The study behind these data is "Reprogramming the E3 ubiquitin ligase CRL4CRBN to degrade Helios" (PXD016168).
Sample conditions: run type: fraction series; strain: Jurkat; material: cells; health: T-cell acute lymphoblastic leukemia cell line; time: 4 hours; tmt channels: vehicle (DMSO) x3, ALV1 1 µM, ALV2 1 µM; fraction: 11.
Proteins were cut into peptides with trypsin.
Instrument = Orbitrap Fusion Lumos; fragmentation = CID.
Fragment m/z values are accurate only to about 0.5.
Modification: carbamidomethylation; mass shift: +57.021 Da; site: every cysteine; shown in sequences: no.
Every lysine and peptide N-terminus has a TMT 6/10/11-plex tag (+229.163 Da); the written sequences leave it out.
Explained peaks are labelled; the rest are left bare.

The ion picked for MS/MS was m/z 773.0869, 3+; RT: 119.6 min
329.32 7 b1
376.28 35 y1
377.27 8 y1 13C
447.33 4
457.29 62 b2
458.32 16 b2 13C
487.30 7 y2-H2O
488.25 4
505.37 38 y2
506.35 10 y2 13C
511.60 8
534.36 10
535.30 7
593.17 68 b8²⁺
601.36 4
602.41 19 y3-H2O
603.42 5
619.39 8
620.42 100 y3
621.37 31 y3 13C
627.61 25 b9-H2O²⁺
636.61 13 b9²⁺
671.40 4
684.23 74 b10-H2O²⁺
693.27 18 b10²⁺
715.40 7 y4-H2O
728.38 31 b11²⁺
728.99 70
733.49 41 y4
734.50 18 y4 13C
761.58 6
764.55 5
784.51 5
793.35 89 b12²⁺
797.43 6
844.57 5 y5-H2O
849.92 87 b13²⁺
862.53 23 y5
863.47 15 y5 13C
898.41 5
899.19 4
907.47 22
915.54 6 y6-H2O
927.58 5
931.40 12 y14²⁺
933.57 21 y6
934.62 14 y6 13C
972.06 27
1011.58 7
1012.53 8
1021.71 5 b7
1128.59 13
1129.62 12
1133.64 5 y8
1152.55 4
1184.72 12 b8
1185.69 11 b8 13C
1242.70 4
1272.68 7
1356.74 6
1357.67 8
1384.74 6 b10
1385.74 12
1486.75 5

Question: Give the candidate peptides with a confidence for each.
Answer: VQPPQQNYSLAELDEK
How sure: 0.99

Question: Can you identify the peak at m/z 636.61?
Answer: The peak at m/z 636.61 is the ion b9²⁺, which here means the first 9 residues (VQPPQQNYS), charge 2+.